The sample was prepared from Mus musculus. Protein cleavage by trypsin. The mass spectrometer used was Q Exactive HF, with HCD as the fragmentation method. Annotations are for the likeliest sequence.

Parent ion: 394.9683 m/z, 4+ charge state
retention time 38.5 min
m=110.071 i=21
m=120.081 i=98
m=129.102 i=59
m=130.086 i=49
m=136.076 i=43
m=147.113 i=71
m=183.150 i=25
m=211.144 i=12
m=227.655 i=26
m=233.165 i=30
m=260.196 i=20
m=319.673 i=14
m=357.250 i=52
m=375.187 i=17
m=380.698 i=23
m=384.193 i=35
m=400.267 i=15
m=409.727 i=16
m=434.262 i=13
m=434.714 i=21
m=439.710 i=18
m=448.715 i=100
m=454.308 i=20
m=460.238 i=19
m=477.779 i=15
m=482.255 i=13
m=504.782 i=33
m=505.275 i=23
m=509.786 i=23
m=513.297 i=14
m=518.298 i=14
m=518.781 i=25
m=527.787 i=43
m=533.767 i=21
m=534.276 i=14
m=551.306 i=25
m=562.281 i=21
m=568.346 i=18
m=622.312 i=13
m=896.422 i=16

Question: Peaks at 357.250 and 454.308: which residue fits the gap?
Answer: Peak-to-peak difference 97.058; matches proline (P), residue mass 97.053.

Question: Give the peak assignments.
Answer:
147.113 → y1 +K
260.196 → y2 +L
357.250 → y3 +P
454.308 → y4 +P
227.655 → y4^2
568.346 → y6 +GG
551.306 → b5
319.673 → b6^2 +S
384.193 → b7^2 +E
896.422 → b8 +E
448.715 → b8^2
533.767 → b10^2 +LG
562.281 → b11^2 +G
375.187 → b11^3
129.102 → y1-18
130.086 → y1-17
534.276 → b5-17
439.710 → b8-18^2
183.150 → internal PL-28
211.144 → internal PL
110.071 → Imm-H

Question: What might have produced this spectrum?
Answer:
#1 GSRLHSEELGGPPLK (prob. 0.99)

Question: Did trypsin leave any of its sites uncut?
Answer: The count is 1, after R3.

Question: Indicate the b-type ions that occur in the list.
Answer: b5, b6, b7, b8, b10 and b11.